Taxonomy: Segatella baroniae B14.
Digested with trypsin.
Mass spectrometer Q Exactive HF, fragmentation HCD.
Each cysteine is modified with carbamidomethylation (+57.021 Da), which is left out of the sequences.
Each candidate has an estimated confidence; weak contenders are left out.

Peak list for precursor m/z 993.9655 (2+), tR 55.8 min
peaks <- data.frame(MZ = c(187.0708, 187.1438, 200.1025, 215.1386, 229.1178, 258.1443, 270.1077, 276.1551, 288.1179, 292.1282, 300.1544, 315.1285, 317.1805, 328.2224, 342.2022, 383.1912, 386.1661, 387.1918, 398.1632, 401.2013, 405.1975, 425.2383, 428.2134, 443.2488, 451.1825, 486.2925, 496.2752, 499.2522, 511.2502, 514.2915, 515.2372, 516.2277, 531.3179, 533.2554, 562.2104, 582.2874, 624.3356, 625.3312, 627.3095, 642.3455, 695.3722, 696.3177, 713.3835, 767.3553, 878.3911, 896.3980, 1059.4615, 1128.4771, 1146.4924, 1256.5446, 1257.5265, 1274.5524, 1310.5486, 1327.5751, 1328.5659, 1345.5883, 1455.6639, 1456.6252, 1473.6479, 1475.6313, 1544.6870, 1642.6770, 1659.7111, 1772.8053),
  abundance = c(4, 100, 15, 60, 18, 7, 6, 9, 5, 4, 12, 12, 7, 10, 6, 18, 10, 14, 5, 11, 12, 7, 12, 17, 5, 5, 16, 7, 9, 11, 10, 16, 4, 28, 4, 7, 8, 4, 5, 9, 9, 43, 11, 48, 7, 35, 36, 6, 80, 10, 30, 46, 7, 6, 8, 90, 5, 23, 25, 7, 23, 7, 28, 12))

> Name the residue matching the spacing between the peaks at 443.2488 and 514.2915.
gap=71.0427; residue=alanine (A); residue mass=71.0371

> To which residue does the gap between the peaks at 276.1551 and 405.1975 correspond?
Observed 129.0424, residue mass 129.0426, matched to glutamate (E).

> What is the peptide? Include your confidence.
TILDAQAQSYEAYQEEK
Reliability: confident

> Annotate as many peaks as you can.
276.16 → y(2)
405.20 → y(3)
533.26 → y(4)
696.32 → y(5)
767.36 → y(6)
896.40 → y(7)
1059.46 → y(8)
1146.49 → y(9)
1274.55 → y(10)
1345.59 → y(11)
1473.65 → y(12)
1544.69 → y(13)
1659.71 → y(14)
1772.81 → y(15)
215.14 → b(2)
328.22 → b(3)
443.25 → b(4)
514.29 → b(5)
642.35 → b(6)
713.38 → b(7)
258.14 → y(2)-H2O
516.23 → y(4)-NH3
878.39 → y(7)-H2O
1128.48 → y(9)-H2O
1256.54 → y(10)-H2O
1257.53 → y(10)-NH3
1327.58 → y(11)-H2O
1328.57 → y(11)-NH3
1456.63 → y(12)-NH3
1642.68 → y(14)-NH3
425.24 → b(4)-H2O
496.28 → b(5)-H2O
624.34 → b(6)-H2O
695.37 → b(7)-H2O
187.14 → a(2)
486.29 → a(5)
187.07 → internal-DA
200.10 → internal-AQ
229.12 → internal-LD
292.13 → internal-YQ
300.15 → internal-LDA
315.13 → internal-DAQ
342.20 → internal-ILD
386.17 → internal-DAQA
428.21 → internal-LDAQ
451.18 → internal-SYEA

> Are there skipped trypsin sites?
Zero missed sites.

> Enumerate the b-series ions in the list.
b2, b3, b4, b5, b6 and b7.

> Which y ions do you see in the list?
y2, y3, y4, y5, y6, y7, y8, y9, y10, y11, y12, y13, y14 and y15.

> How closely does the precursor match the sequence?
The error is -2.7 ppm relative to the theoretical m/z of 993.9682.